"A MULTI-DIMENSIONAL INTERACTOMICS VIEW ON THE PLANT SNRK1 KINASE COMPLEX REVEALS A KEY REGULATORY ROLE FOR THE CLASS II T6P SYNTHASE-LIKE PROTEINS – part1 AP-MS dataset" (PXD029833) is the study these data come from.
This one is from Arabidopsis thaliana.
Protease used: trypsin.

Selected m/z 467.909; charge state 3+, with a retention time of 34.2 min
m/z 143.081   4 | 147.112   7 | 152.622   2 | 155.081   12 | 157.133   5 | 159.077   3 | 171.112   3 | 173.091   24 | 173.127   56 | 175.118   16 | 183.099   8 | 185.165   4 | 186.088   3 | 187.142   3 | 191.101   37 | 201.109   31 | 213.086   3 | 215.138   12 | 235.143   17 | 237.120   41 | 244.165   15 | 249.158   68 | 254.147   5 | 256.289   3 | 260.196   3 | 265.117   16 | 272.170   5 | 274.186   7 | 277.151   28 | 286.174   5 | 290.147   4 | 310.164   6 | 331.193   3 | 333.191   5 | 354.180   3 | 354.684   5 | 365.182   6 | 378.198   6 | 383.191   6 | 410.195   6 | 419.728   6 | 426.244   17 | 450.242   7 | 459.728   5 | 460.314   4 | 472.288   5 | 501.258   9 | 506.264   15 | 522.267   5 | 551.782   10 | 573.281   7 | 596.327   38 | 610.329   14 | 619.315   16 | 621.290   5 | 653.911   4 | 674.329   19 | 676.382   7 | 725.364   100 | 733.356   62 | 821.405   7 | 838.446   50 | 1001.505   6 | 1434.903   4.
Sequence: EAVTYIEQGHVR
ID confidence: confident, 99%
Modifications: none
Chemical formula: C61H96N18O20
Theoretical neutral mass: 1400.7048 Da
Share of listed intensity explained: 30%
Backbone bonds with an ion: 7 of 11
Precursor neutral mass: 1400.705 Da
Interpreted peaks: 173.091 -> a2, 175.118 -> y1, 274.186 -> y2, 354.180 -> y6-H2O^2, 378.198 -> internal TYI, 383.191 -> b4-H2O, 419.728 -> y7^2, 501.258 -> y8^2, 551.782 -> y9^2, 596.327 -> y5, 725.364 -> y6, 838.446 -> y7, 1001.505 -> y8